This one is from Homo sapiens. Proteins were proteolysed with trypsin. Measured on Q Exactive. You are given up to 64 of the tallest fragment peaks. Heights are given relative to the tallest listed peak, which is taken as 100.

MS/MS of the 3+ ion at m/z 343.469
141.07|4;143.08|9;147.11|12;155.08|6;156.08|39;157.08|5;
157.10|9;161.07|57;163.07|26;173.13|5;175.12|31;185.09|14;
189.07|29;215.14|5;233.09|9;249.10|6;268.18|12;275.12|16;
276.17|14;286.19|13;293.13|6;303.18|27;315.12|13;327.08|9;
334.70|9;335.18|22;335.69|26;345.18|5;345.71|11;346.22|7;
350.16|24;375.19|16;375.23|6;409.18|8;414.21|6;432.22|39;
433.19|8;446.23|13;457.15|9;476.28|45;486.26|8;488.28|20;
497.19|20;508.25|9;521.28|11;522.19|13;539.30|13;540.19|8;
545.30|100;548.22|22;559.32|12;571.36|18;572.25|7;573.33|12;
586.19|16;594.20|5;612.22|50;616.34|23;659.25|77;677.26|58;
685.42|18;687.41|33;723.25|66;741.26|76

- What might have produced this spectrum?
  1. VGMEDM[+15.9949]GHH - very high

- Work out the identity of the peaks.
  - 156.08: y1
- 293.13: y2
- 350.16: y3
- 497.19: y4
- 249.10: y4(2+)
- 612.22: y5
- 741.26: y6
- 157.10: b2
- 275.12: y2-H2O
- 433.19: y4-CH4SO
- 548.22: y5-CH4SO
- 594.20: y5-H2O
- 677.26: y6-CH4SO
- 723.25: y6-H2O
- 457.15: DM[+15.9949]GH internal

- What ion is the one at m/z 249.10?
  m/z 249.10 is due to y4(2+), that is, the last 4 residues (MGHH), charge 2+.

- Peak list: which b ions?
  b2.

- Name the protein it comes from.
  Tubulointerstitial nephritis antigen-like (TINAGL1, Q9GZM7), residues 459 to 467.